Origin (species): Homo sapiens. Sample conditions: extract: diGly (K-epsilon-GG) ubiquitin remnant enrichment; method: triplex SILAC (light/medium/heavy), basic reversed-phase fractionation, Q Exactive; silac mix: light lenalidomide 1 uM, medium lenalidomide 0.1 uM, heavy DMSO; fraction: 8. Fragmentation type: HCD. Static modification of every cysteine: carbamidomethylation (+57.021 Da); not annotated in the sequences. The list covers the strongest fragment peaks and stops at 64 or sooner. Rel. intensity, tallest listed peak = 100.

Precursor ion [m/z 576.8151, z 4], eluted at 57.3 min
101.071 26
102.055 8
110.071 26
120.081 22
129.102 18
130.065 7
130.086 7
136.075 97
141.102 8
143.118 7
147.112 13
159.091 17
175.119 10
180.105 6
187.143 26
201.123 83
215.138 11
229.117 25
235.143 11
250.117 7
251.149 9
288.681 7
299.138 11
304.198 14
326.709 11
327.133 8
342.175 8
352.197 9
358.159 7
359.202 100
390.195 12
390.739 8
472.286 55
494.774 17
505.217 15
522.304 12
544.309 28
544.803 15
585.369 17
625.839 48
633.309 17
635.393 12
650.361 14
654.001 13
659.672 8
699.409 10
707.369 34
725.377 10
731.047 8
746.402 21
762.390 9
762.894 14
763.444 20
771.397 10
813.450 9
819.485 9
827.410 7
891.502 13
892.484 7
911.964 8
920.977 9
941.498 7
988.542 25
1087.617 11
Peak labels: 101.071 Imm-Q, 102.055 Imm-E, 110.071 Imm-H, 136.075 Imm-Y, 187.143 a2, 215.138 b2, 352.197 int(TLH), 390.195 y3, 494.774 y8²⁺, 522.304 b5, 544.309 y9²⁺, 625.839 y10²⁺, 635.393 b6, 659.672 y16³⁺, 707.369 y11²⁺, 731.047 y18³⁺, 762.390 y12-H2O²⁺, 762.894 y12-NH3²⁺, 763.444 b7, 771.397 y12²⁺, 891.502 b8, 892.484 b15-NH3²⁺, 911.964 y15-NH3²⁺, 988.542 y8, 1087.617 y9
Plausible peptides:
1) LTLHGLQQYYVKLKDNEKN (99%)
Modified residues: none; Theoretical neutral mass: 2303.2274 Da; Precursor error: +1.7 ppm; Intensity explained: 43%; Bonds covered: 11 of 18; From protein: Spliceosome RNA helicase DDX39B (DDX39B, Q13838); Location: 257-275; Protein's organism: Homo sapiens; Neutral mass: 2303.231 Da; Residues whose order the peaks leave open: H4-G5, K12-N16, E17-N19